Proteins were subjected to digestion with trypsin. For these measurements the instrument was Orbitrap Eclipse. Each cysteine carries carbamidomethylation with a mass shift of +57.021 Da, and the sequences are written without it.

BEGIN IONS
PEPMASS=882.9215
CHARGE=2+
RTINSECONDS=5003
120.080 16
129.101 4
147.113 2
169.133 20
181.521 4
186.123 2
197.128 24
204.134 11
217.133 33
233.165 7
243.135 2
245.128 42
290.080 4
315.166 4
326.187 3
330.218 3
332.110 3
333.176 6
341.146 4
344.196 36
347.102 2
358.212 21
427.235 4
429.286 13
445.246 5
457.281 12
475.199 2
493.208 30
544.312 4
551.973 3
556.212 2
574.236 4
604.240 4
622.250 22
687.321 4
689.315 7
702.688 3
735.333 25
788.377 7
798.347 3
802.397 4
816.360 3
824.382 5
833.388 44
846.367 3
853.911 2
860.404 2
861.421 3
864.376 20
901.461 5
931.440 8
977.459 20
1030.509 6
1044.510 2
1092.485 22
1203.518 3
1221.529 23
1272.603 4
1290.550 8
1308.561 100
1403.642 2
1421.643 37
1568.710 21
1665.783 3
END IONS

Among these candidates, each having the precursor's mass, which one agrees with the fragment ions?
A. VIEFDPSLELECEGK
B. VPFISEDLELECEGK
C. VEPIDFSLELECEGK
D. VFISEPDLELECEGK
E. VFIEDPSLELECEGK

Candidate B. Matched b and y ions stand at 13 for A, 21 for B, 13 for C, 14 for D and 13 for E.

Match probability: 99%
Matched peaks: 120.08: imm. F | 129.10: y1-18 | 147.11: y1 | 169.13: a2 | 186.12: y2-18 | 197.13: b2 | 204.13: y2 | 217.13: int(PF-28) | 243.14: int(LE) | 245.13: int(PF) | 290.08: int(EC) | 315.17: y3-18 | 326.19: b3-18 | 332.11: int(SED) | 333.18: y3 | 344.20: b3 | 347.10: int(CEG) | 358.21: int(PFI) | 429.29: a4 | 445.25: int(PFIS) | 457.28: b4 | 475.20: y4-18 | 493.21: y4 | 544.31: b5 | 604.24: y5-18 | 622.25: y5 | 689.32: int(PFISED) | 735.33: y6 | 788.38: b7 | 824.38: y14-18^2 | 833.39: y14^2 | 846.37: y7-18 | 864.38: y7 | 901.46: b8 | 977.46: y8 | 1030.51: b9 | 1092.49: y9 | 1203.52: y10-18 | 1221.53: y10 | 1290.55: y11-18 | 1308.56: y11 | 1403.64: y12-18 | 1421.64: y12 | 1568.71: y13